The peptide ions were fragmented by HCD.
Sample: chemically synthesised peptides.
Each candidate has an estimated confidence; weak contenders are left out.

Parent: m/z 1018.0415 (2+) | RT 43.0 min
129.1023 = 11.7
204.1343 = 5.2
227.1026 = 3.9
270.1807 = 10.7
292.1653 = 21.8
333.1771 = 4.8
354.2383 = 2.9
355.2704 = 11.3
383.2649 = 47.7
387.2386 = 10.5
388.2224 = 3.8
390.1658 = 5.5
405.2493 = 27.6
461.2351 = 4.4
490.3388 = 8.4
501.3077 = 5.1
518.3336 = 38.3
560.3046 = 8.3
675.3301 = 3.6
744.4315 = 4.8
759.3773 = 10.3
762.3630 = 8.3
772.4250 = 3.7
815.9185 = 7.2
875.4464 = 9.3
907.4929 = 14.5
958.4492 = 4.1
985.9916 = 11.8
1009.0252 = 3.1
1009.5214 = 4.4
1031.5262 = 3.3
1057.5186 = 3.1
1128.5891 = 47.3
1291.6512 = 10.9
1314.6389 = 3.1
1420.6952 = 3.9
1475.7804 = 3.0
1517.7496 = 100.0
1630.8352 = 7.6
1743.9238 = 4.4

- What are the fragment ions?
  204.1343: y2 +GK
333.1771: y3 +E
461.2351: y4 +Q
560.3046: y5 +V
675.3301: y6 +D
762.3630: y7 +S
875.4464: y8 +L
1128.5891: y11 +PGV
1291.6512: y12 +Y
1420.6952: y13 +E
1517.7496: y14 +P
759.3773: y14²⁺
1630.8352: y15 +L
815.9185: y15²⁺
1743.9238: y16 +L
292.1653: b2 +YK
405.2493: b3 +L
518.3336: b4 +L
744.4315: b6 +PE
907.4929: b7 +Y
1475.7804: b13
129.1023: y1-H2O
387.2386: b3-H2O
388.2224: b3-NH3
501.3077: b4-NH3
490.3388: a4
1009.5214: precursor-NH3²⁺
227.1026: int(PE)
270.1807: int(GVL)
355.2704: int(KLL)
390.1658: int(PEY)

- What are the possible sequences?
  YKLLPEYPGVLSDVQEGK - 0.99

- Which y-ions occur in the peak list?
  y2, y3, y4, y5, y6, y7, y8, y11, y12, y13, y14, y15 and y16.

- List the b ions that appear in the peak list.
  b2, b3, b4, b6, b7 and b13.